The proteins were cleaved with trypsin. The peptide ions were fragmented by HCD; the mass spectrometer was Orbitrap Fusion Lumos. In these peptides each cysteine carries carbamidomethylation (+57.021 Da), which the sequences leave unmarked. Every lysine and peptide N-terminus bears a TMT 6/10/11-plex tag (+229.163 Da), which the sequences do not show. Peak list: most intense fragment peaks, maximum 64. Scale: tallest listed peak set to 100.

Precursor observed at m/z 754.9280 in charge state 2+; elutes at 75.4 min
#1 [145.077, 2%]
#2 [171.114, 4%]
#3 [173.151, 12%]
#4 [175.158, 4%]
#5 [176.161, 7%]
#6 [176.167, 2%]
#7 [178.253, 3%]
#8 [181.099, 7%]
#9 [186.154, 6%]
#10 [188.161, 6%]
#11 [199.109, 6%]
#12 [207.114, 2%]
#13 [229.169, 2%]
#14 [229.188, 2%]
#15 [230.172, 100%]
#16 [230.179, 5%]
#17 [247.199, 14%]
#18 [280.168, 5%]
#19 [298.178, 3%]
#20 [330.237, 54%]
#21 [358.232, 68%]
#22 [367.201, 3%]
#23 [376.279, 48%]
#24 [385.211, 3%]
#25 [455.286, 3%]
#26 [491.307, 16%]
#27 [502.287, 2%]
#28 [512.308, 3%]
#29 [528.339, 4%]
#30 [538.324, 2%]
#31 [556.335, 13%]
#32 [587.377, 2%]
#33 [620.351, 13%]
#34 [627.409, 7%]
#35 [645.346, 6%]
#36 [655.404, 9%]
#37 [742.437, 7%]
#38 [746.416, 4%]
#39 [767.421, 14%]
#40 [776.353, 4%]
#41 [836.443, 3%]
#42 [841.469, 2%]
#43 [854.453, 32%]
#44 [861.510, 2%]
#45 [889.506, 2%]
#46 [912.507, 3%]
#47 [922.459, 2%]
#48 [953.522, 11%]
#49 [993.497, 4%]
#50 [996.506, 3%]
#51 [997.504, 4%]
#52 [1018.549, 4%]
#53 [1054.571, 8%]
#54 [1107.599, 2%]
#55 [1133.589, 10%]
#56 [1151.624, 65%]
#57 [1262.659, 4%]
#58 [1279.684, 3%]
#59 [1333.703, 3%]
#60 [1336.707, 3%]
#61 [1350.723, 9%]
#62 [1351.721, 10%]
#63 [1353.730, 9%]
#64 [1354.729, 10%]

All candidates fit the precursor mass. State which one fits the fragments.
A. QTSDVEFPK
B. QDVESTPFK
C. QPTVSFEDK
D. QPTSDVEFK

QPTVSFEDK (C). Ion matches (b and y): 4 for A, 4 for B, 15 for C and 8 for D.

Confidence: very high
Fragment annotation: 230.172 (whole tag) | 358.232 (b(1)) | 1151.624 (y(8)) | 330.237 (a(1)) | 376.279 (y(1)) | 854.453 (y(5)) | 491.307 (y(2)) | 767.421 (y(4)) | 556.335 (b(3)) | 620.351 (y(3)) | 953.522 (y(6)) | 655.404 (b(4)) | 1054.571 (y(7)) | 742.437 (b(5)) | 181.099 (internal PT-H2O) | 627.409 (a(4)) | 199.109 (internal PT) | 280.168 (internal PTV-H2O) | 746.416 (precursor-NH3++) | 171.114 (internal PT-CO) | 1018.549 (b(7)) | 528.339 (a(3)) | 385.211 (internal PTVS) | 455.286 (b(2)) | 836.443 (y(5)-H2O) | 298.178 (internal PTV) | 889.506 (b(6)) | 538.324 (b(3)-H2O) | 861.510 (a(6))